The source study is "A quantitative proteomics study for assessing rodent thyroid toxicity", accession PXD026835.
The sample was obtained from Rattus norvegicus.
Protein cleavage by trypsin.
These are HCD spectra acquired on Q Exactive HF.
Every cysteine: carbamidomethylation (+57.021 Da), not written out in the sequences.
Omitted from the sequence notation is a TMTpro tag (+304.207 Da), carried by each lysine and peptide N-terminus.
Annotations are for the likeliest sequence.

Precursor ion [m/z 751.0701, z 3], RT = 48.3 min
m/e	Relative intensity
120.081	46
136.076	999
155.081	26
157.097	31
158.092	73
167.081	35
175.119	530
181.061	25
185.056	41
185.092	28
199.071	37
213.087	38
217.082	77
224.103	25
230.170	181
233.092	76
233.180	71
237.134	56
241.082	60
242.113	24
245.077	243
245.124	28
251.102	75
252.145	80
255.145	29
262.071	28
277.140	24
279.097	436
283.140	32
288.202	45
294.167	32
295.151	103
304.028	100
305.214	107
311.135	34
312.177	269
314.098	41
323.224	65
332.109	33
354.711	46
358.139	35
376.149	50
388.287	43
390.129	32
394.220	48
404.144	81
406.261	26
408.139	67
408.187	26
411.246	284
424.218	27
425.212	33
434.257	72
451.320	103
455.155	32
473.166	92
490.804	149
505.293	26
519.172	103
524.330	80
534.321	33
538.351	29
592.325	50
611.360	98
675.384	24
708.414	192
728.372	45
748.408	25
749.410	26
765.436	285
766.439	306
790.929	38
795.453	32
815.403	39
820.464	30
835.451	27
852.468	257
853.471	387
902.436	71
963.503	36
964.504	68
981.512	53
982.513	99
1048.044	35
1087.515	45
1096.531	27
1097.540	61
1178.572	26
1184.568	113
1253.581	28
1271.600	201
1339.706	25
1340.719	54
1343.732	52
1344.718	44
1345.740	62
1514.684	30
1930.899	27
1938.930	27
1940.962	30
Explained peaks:
175.12 → y1 +R
425.21 → y3 +YS
728.37 → y6 +GFV
815.40 → y7 +S
902.44 → y8 +S
1087.52 → y10 +GQ
1184.57 → y11 +P
1271.60 → y12 +S
1514.68 → y14 +QD
490.80 → b3^2+ +KQD
534.32 → b4^2+ +S
611.36 → b6^2+ +PG
675.38 → b7^2+ +Q
790.93 → b10^2+ +SSG
158.09 → y1-NH3
245.12 → y2-NH3
408.19 → y3-NH3
1253.58 → y12-H2O
224.10 → int(SPG-H2O)
242.11 → int(SPG)
283.14 → int(PGQ)
120.08 → imm. F
136.08 → imm. Y
305.21 → tag ion
Best candidate: KQDSPGQSSGFVYSR, 99%
Elemental formula: C86[13C]14H157N23[15N]4O31
Backbone bonds with an ion: 11 of 14
Protein's organism: Rattus norvegicus
Observed mass: 2250.188 Da
Specificity: one end was not made by the enzyme
Stretches of unproven order: Q2-D3, F11-V12, Y13-S14